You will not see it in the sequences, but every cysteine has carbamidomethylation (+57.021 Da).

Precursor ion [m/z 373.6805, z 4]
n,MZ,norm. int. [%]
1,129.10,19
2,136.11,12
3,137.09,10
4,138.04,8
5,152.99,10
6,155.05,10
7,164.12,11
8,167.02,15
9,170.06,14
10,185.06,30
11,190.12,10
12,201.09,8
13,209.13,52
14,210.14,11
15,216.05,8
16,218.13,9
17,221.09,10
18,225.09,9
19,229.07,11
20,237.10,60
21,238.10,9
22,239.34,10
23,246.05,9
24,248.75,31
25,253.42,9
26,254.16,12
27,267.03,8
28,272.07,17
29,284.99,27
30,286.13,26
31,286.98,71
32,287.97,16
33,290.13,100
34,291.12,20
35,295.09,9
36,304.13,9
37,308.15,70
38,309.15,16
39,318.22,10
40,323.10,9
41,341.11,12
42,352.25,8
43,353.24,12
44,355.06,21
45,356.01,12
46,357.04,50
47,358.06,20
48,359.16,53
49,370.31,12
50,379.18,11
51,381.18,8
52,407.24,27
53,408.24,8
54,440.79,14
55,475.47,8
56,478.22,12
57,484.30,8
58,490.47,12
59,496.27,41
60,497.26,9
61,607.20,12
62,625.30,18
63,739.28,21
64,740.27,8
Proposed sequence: HVAVTNMNEHSSR[+10.0083]
Assignment confidence: high, 99%
Elemental formula: C53[13C]6H96N18[15N]4O21S | Precursor mass error: +0.3 ppm | Share of listed intensity explained: 48% | Bonds covered: 9 of 12 | Measured neutral mass: 1490.693 Da
What each peak is:
  185.06 y1
  209.13 a2
  237.10 b2
  248.75 y4++
  254.16 y2-H2O
  272.07 y2
  290.13 b3-H2O
  308.15 b3
  341.11 y3-H2O
  359.16 y3
  370.31 y6++
  407.24 b4
  408.24 b4 isotope
  478.22 y4-H2O
  496.27 y4
  497.26 y4 isotope
  625.30 y5
  739.28 y6
  740.27 y6 isotope

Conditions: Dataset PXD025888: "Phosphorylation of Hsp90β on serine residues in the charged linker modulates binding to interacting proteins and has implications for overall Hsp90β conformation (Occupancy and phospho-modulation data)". Sample: Homo sapiens. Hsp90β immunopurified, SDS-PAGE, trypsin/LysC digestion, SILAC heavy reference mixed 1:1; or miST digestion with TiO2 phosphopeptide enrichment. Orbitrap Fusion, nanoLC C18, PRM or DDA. Measurements were performed with Orbitrap Fusion as the instrument. Expect fragment mass errors of up to 0.5 m/z.